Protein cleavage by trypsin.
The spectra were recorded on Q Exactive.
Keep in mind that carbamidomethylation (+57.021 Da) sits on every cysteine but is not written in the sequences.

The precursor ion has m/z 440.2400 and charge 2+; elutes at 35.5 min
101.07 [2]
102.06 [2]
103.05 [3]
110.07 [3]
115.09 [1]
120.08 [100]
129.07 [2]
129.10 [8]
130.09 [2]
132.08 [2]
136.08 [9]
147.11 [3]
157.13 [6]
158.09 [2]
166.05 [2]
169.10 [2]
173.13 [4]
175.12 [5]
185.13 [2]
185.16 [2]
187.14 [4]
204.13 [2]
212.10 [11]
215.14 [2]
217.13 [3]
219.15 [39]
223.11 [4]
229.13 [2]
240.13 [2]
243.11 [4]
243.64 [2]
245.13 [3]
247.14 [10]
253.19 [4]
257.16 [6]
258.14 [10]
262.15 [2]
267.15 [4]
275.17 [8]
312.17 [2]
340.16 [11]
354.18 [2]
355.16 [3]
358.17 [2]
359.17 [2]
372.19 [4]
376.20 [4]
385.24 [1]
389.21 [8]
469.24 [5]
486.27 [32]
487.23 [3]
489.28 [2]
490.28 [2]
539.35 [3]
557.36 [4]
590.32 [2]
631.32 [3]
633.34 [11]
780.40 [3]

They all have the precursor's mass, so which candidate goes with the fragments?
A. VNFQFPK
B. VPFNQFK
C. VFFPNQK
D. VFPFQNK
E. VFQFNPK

C (VFFPNQK). Looking at matched b and y ions, we get 2 for A, 2 for B, 8 for C, 5 for D and 4 for E.

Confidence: firm
Identified fragments: 120.08 F immonium; 219.15 a2; 486.27 y4; 212.10 PN internal; 340.16 PNQ internal; 633.34 y5; 247.14 b2; 258.14 y2-NH3; 129.10 y1-H2O; 389.21 y3; 275.17 y2; 257.16 y2-H2O; 469.24 y4-NH3; 372.19 y3-NH3; 243.11 NQ internal; 217.13 FP-CO internal; 245.13 FP internal; 147.11 y1; 780.40 y6; 487.23 FPNQ internal; 359.17 FPN internal; 130.09 y1-NH3; 243.64 y4++; 101.07 Q immonium